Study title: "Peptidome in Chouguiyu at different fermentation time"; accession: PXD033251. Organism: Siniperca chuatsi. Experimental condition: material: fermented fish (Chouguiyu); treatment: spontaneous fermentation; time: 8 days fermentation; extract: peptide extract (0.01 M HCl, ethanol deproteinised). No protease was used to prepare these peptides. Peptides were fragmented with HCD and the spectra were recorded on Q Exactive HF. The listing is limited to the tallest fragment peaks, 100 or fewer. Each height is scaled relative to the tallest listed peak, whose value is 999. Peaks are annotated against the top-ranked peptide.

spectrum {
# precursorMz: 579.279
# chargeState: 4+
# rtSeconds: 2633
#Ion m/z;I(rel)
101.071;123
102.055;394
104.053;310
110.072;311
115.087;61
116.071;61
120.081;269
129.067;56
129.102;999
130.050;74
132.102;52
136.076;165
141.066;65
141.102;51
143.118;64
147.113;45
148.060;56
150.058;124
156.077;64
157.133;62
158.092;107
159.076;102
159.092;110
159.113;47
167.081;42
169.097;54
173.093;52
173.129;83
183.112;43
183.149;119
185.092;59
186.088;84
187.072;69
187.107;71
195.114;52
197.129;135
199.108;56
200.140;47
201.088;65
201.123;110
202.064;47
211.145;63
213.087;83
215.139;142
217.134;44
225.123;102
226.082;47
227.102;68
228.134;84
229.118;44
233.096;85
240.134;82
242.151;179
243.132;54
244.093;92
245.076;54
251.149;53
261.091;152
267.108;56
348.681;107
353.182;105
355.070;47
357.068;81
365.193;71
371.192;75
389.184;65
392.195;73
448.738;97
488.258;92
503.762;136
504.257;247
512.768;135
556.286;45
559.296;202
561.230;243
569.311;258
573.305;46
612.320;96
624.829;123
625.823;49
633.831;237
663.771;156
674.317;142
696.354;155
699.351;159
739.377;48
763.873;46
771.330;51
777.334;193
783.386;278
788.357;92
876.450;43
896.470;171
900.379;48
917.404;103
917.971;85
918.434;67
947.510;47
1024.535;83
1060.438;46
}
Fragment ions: [(101.071, "Q immonium"), (102.055, "E immonium"), (104.053, "M immonium"), (110.072, "H immonium"), (201.088, "y2-17"), (348.681, "y6^2"), (353.182, "int(EIQ-18)"), (371.192, "int(EIQ)"), (389.184, "b3"), (392.195, "y7^2"), (448.738, "y8^2"), (488.258, "y4"), (503.762, "y9-18^2"), (504.257, "y9-17^2"), (512.768, "y9^2"), (559.296, "y5"), (561.230, "b5"), (569.311, "y10^2"), (624.829, "y11-18^2"), (633.831, "y11^2"), (674.317, "b6"), (696.354, "y6"), (699.351, "y12^2"), (763.873, "y13^2"), (771.330, "b7-17"), (783.386, "y7"), (788.357, "b7"), (896.470, "y8"), (900.379, "b8-17"), (917.404, "b8"), (1024.535, "y9")]
Likeliest peptide: KMEGDLNEMEIQLSHANRQA
Chance of being right: 0.99
Modifications: none
Molecular formula: C94H156N30O34S2
Monoisotopic mass: 2313.0842 Da
Share of listed intensity explained: 43%
Backbone bonds with an ion: 13 of 19
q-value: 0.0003
Order not fixed by the main ion series: K1-E3, G4-D5, N17-A20